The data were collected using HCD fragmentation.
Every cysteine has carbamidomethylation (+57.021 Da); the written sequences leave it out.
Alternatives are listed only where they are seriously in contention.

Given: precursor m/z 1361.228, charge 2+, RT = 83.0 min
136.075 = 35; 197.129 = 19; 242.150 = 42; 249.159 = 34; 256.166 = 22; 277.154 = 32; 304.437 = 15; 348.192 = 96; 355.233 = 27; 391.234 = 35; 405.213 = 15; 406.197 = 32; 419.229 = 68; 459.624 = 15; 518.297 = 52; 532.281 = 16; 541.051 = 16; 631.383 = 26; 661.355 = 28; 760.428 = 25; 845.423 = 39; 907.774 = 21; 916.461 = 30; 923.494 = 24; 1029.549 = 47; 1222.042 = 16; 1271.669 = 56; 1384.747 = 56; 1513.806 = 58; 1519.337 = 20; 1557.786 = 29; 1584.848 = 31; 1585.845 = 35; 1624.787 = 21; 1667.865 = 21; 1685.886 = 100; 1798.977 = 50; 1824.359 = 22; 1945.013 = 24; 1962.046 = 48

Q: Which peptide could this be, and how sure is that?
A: YLAAVLEYLTAEILELAGNAARDNK
ID confidence: 0.99

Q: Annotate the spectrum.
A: 532.28 -> y4, 845.42 -> y8, 916.46 -> y9, 1029.55 -> y10, 1271.67 -> y12, 1384.75 -> y13, 1513.81 -> y14, 1584.85 -> y15, 1685.89 -> y16, 1798.98 -> y17, 1962.05 -> y18, 277.15 -> b2, 348.19 -> b3, 419.23 -> b4, 518.30 -> b5, 631.38 -> b6, 760.43 -> b7, 923.49 -> b8, 1667.87 -> y16-H2O, 1945.01 -> y18-NH3, 249.16 -> a2, 391.23 -> a4, 242.15 -> int. AAV, 256.17 -> int. LAA, 355.23 -> int. LAAV, 406.20 -> int. LEY, 136.08 -> imm. Y, 1585.85 -> y15 13C

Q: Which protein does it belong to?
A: Histone H2A type 1-B/E (H2AC4, P04908), residues 51 to 75; it is shared, with other genes numbering 9.

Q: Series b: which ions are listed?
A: b2, b3, b4, b5, b6, b7 and b8.